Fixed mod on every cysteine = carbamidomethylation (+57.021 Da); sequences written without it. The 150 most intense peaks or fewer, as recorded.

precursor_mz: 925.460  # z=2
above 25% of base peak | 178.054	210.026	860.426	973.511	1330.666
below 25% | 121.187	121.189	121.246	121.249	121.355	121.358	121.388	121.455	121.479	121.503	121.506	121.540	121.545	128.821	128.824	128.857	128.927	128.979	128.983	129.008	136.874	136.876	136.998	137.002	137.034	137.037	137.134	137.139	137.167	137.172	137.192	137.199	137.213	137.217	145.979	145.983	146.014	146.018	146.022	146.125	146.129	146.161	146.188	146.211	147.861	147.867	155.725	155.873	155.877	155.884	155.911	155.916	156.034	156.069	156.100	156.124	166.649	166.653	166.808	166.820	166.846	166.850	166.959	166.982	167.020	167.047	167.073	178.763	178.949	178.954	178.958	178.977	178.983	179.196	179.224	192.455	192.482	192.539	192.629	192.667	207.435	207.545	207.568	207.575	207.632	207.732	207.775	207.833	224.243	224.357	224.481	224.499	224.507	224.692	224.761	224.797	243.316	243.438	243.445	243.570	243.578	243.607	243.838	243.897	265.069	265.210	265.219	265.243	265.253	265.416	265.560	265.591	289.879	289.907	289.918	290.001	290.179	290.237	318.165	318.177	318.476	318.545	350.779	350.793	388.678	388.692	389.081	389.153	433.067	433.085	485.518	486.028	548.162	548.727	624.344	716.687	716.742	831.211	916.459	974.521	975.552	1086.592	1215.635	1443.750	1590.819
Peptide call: QMFLDEIIGELSQGNR [85%]
Calculated mass: 1848.9040 Da
Explained intensity: 10%
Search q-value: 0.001
Neutral mass: 1848.905 Da
Explained peaks: y8+ 860.426, y9+ 973.511, y10+ 1086.592, y11+ 1215.635, y12+ 1330.666, y13+ 1443.750, y14+ 1590.819, precursor-H2O++ 916.459, y9+ 13C 974.521

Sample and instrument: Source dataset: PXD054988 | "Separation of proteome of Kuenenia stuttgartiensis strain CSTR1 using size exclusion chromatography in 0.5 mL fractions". Organism: Candidatus Kuenenia stuttgartensis. Sample conditions: run type: fraction series; strain: CSTR1; material: cell extract; extract: size exclusion fraction F3 (0.5 mL); fraction: F3. The protein sample was treated with trypsin for digestion. The peptide ions were fragmented by HCD; the mass spectrometer was Orbitrap Fusion.